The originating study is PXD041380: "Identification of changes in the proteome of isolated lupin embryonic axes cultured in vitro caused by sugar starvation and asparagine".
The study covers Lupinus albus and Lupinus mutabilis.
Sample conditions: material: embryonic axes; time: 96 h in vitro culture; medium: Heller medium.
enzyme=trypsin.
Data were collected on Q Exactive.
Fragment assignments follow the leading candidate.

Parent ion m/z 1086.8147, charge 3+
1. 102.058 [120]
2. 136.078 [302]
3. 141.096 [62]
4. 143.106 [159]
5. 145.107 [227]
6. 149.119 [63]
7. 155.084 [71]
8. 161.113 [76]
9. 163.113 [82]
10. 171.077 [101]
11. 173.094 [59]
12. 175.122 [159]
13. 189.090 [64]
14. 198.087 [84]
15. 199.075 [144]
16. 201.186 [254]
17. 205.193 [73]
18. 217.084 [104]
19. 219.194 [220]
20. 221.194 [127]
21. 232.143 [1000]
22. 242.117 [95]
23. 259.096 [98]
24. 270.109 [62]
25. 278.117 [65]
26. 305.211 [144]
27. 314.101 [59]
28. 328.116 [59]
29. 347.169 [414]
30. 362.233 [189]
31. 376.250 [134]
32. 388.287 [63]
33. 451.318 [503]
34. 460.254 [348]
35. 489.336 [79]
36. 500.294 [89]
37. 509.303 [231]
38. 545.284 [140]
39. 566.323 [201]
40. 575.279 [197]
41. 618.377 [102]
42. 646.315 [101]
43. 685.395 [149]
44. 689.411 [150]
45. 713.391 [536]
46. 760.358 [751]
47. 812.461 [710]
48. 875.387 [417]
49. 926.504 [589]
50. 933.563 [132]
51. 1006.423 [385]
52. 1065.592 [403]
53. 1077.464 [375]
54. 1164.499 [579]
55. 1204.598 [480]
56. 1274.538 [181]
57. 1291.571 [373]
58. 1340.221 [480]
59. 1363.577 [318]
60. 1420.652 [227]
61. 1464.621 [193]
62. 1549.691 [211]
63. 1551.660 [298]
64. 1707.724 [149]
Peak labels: imm Y 136.078; y1 175.122; int SE 217.084; y2 232.143; intact tag 305.211; y3 347.169; b1 362.233; y4 460.254; b2 509.303; b3 566.323; y5 575.279; a4 685.395; b4 713.391; y7 760.358; b5 812.461; y8 875.387; b6 926.504; b8 1204.598; b10 1420.652; b11 1549.691
Call: (itraq8)-GFGFVNYDSEEAASTAQSAM(ox)DGQDLN(deam)GR
Chance of being right: 0.99
Runners-up: none close
Error: -4.3 ppm; Intensity explained: 49%; Stretches of unproven order: Y7-D8, S9-E10, A12-M20, G22-Q23